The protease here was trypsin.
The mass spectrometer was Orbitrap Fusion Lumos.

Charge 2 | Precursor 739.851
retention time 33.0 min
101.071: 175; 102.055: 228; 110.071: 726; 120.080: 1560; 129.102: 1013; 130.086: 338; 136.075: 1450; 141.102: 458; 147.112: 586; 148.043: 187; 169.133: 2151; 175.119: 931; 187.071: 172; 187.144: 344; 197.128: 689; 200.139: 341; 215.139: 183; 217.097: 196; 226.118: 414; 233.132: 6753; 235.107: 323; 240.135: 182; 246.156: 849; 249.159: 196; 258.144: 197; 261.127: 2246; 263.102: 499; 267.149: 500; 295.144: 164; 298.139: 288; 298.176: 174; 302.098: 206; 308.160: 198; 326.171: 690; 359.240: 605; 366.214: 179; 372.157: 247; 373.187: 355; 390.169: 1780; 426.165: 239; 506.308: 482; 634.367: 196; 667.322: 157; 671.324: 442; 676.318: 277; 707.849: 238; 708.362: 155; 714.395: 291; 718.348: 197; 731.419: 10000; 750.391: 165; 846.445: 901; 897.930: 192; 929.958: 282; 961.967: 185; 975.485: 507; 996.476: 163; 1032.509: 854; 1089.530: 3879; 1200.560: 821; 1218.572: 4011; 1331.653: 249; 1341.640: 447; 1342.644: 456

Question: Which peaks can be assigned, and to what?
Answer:
101.071 Imm-Q
102.055 Imm-E
120.080 Imm-F
175.119 y1
187.071 int EG
197.128 b2-CH4SO
226.118 int PQ
233.132 a2
246.156 y2
261.127 b2
302.098 int GED
326.171 b3-CH4SO
359.240 y3
366.214 y6++
372.157 b3-H2O
373.187 int PQF
390.169 b3
506.308 y4
634.367 y5
707.849 precursor-CH4SO++
714.395 y6-NH3
731.419 y6
846.445 y7
975.485 y8
1032.509 y9
1089.530 y10
1200.560 y11-H2O
1218.572 y11
1331.653 y12

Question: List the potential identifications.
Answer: M(ox)IEGGEDPQFIAR
Conf.: secure
Runners-up: none close

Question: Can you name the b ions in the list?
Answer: b2 and b3.

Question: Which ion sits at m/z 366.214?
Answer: mz=366.214; ion=y6++; description=the last 6 residues (PQFIAR), charge 2+